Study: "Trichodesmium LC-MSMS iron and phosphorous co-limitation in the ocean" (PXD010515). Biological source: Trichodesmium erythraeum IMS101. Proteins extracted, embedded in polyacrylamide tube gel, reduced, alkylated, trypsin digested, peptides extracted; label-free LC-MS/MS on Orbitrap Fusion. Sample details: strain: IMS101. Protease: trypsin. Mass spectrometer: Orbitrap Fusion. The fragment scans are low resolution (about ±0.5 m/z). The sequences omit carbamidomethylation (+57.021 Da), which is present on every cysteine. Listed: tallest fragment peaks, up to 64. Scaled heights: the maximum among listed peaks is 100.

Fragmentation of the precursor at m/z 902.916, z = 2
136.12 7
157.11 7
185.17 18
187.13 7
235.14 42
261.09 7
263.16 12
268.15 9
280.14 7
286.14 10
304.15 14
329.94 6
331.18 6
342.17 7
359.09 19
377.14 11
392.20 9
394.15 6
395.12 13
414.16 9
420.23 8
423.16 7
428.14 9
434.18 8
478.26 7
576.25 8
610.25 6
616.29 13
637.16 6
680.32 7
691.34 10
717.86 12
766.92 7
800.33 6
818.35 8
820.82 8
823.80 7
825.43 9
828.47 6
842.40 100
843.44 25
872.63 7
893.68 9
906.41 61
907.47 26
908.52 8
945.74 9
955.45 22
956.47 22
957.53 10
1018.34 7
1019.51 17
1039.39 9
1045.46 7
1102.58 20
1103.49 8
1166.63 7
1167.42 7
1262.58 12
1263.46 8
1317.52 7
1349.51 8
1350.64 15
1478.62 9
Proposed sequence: YVESCFLPEM[Oxidation]LASSR [0.99]
Modified residues: oxidation on M10
Bonds covered: 7 of 14
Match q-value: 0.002
Species: Trichodesmium erythraeum
Observed mass: 1803.817 Da
Peak identities: 906.41 (y8); 235.14 (a2); 907.47 (y8 iso1); 1019.51 (y9); 263.16 (b2); 893.68 (p-H2O++); 392.20 (b3); 420.23 (y4); 157.11 (y1-H2O); 680.32 (y6); 1166.63 (y10)